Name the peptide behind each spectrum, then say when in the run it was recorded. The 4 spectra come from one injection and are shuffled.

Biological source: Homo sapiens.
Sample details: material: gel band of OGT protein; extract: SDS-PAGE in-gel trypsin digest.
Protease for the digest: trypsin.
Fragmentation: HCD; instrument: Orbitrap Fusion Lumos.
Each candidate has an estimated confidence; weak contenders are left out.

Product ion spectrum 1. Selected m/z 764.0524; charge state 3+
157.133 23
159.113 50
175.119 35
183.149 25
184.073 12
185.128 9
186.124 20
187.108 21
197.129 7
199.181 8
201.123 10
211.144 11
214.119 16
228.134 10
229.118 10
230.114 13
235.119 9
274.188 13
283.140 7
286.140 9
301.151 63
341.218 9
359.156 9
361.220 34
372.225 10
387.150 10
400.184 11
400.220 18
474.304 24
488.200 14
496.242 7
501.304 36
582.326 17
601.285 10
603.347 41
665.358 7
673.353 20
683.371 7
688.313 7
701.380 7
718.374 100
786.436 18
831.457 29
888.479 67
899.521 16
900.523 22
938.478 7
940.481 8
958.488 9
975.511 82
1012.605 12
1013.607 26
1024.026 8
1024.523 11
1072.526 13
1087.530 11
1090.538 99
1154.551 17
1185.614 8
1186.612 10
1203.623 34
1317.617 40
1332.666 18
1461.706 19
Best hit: SVNVSLTQEELDSGLDELSVR (99%)
Interpreted peaks:
157.133 23 unassigned
159.113 50 a2
175.119 35 y1
183.149 25 unassigned
184.073 12 unassigned
185.128 9 unassigned
186.124 20 internal VN-28
187.108 21 b2
197.129 7 unassigned
199.181 8 unassigned
201.123 10 internal SL
211.144 11 unassigned
214.119 16 internal VN
228.134 10 unassigned
229.118 10 internal LD
230.114 13 internal TQ
235.119 9 unassigned
274.188 13 y2
283.140 7 b3-18
286.140 9 internal GLD
301.151 63 b3
341.218 9 unassigned
359.156 9 internal TQE
361.220 34 y3
372.225 10 a4
387.150 10 internal QEE
400.184 11 unassigned
400.220 18 b4
474.304 24 y4
488.200 14 internal TQEE
496.242 7 unassigned
501.304 36 unassigned
582.326 17 b6-18
601.285 10 unassigned
603.347 41 y5
665.358 7 unassigned
673.353 20 unassigned
683.371 7 b7-18
688.313 7 unassigned
701.380 7 b7
718.374 100 y6
786.436 18 unassigned
831.457 29 y7
888.479 67 y8
899.521 16 unassigned
900.523 22 unassigned
938.478 7 unassigned
940.481 8 b9-18
958.488 9 b9
975.511 82 y9
1012.605 12 unassigned
1013.607 26 unassigned
1024.026 8 unassigned
1024.523 11 unassigned
1072.526 13 y10-18
1087.530 11 b10
1090.538 99 y10
1154.551 17 unassigned
1185.614 8 y11-18
1186.612 10 y11-18 isotope
1203.623 34 y11
1317.617 40 unassigned
1332.666 18 y12
1461.706 19 y13
Recorded at 40.9 min

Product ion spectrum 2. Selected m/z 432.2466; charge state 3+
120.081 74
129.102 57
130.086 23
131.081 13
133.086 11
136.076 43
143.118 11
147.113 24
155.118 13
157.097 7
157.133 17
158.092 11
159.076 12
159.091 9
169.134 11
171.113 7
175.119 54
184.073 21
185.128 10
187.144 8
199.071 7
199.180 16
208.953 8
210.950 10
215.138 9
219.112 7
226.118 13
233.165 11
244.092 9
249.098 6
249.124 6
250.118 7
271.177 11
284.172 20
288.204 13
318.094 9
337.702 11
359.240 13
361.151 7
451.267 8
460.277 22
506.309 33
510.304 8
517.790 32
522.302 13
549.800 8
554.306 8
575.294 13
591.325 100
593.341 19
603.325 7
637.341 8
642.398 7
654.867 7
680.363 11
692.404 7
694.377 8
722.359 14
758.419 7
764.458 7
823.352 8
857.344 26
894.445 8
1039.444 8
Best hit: IFDRAVAAYLR (99%)
Interpreted peaks:
120.081 74 Imm-F
129.102 57 unassigned
130.086 23 unassigned
131.081 13 unassigned
133.086 11 unassigned
136.076 43 Imm-Y
143.118 11 internal AV-28
147.113 24 unassigned
155.118 13 unassigned
157.097 7 unassigned
157.133 17 unassigned
158.092 11 y1-17
159.076 12 unassigned
159.091 9 unassigned
169.134 11 unassigned
171.113 7 internal AV
175.119 54 y1
184.073 21 unassigned
185.128 10 unassigned
187.144 8 unassigned
199.071 7 unassigned
199.180 16 unassigned
208.953 8 unassigned
210.950 10 unassigned
215.138 9 unassigned
219.112 7 unassigned
226.118 13 unassigned
233.165 11 a2
244.092 9 unassigned
249.098 6 unassigned
249.124 6 unassigned
250.118 7 unassigned
271.177 11 y2-17
284.172 20 unassigned
288.204 13 y2
318.094 9 unassigned
337.702 11 unassigned
359.240 13 unassigned
361.151 7 unassigned
451.267 8 y3
460.277 22 y8^2+
506.309 33 unassigned
510.304 8 unassigned
517.790 32 y9^2+
522.302 13 y4
549.800 8 unassigned
554.306 8 unassigned
575.294 13 unassigned
591.325 100 y10^2+
593.341 19 y5
603.325 7 b5
637.341 8 unassigned
642.398 7 unassigned
654.867 7 unassigned
680.363 11 unassigned
692.404 7 y6
694.377 8 unassigned
722.359 14 unassigned
758.419 7 unassigned
764.458 7 unassigned
823.352 8 unassigned
857.344 26 unassigned
894.445 8 unassigned
1039.444 8 unassigned
Recorded at 31.9 min

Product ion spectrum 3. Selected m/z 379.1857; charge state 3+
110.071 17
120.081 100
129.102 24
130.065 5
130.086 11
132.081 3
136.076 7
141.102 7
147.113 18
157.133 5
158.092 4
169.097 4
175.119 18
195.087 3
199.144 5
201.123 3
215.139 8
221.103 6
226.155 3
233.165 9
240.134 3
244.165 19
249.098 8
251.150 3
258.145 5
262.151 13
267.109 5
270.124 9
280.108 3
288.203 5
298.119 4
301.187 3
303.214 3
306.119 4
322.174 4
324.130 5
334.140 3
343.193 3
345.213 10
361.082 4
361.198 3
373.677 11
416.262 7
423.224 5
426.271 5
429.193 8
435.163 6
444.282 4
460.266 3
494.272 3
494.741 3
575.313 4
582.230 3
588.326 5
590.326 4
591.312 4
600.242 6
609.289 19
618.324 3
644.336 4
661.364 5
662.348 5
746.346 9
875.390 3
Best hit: FIEHGEFEK (99%)
Interpreted peaks:
110.071 17 Imm-H
120.081 100 Imm-F
129.102 24 y1-18
130.065 5 unassigned
130.086 11 y1-17
132.081 3 unassigned
136.076 7 unassigned
141.102 7 unassigned
147.113 18 y1
157.133 5 unassigned
158.092 4 unassigned
169.097 4 unassigned
175.119 18 unassigned
195.087 3 internal HG
199.144 5 unassigned
201.123 3 unassigned
215.139 8 unassigned
221.103 6 unassigned
226.155 3 unassigned
233.165 9 a2
240.134 3 unassigned
244.165 19 unassigned
249.098 8 internal EH-18
251.150 3 unassigned
258.145 5 y2-18
262.151 13 unassigned
267.109 5 internal EH
270.124 9 unassigned
280.108 3 unassigned
288.203 5 unassigned
298.119 4 unassigned
301.187 3 unassigned
303.214 3 unassigned
306.119 4 internal EHG-18
322.174 4 unassigned
324.130 5 internal EHG
334.140 3 internal GEF
343.193 3 unassigned
345.213 10 unassigned
361.082 4 unassigned
361.198 3 unassigned
373.677 11 y6^2+
416.262 7 unassigned
423.224 5 y3
426.271 5 unassigned
429.193 8 y7-18^2+
435.163 6 unassigned
444.282 4 unassigned
460.266 3 unassigned
494.272 3 unassigned
494.741 3 y8^2+
575.313 4 unassigned
582.230 3 unassigned
588.326 5 unassigned
590.326 4 unassigned
591.312 4 unassigned
600.242 6 unassigned
609.289 19 y5
618.324 3 unassigned
644.336 4 unassigned
661.364 5 unassigned
662.348 5 unassigned
746.346 9 y6
875.390 3 y7
Recorded at 20.7 min

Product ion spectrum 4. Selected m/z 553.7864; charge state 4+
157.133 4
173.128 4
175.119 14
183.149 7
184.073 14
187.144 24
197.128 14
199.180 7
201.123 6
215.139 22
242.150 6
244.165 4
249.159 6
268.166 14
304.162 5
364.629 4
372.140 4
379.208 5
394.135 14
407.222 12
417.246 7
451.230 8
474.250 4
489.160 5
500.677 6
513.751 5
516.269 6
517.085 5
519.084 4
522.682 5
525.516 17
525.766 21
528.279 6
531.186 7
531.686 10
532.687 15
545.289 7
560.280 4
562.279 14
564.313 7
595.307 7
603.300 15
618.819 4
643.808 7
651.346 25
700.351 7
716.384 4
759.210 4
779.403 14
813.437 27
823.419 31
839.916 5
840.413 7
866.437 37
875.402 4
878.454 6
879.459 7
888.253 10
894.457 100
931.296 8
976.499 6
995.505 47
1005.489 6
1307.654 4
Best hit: LPSVHPHHSMLYPLSHGFR (99%)
Interpreted peaks:
157.133 4 unassigned
173.128 4 unassigned
175.119 14 y1
183.149 7 a2
184.073 14 unassigned
187.144 24 unassigned
197.128 14 unassigned
199.180 7 unassigned
201.123 6 unassigned
215.139 22 unassigned
242.150 6 unassigned
244.165 4 unassigned
249.159 6 unassigned
268.166 14 unassigned
304.162 5 unassigned
364.629 4 unassigned
372.140 4 unassigned
379.208 5 y3
394.135 14 unassigned
407.222 12 y7^2+
417.246 7 unassigned
451.230 8 unassigned
474.250 4 unassigned
489.160 5 unassigned
500.677 6 unassigned
513.751 5 unassigned
516.269 6 y4
517.085 5 unassigned
519.084 4 unassigned
522.682 5 unassigned
525.516 17 y18^4+
525.766 21 y18^4+ isotope
528.279 6 unassigned
531.186 7 unassigned
531.686 10 unassigned
532.687 15 unassigned
545.289 7 unassigned
560.280 4 y14^3+
562.279 14 b10^2+
564.313 7 unassigned
595.307 7 unassigned
603.300 15 y5
618.819 4 b11^2+
643.808 7 unassigned
651.346 25 unassigned
700.351 7 b12^2+
716.384 4 y6
759.210 4 unassigned
779.403 14 unassigned
813.437 27 y7
823.419 31 unassigned
839.916 5 y14^2+
840.413 7 y14^2+ isotope
866.437 37 unassigned
875.402 4 unassigned
878.454 6 unassigned
879.459 7 unassigned
888.253 10 unassigned
894.457 100 unassigned
931.296 8 unassigned
976.499 6 y8
995.505 47 unassigned
1005.489 6 unassigned
1307.654 4 y11
Recorded at 29.5 min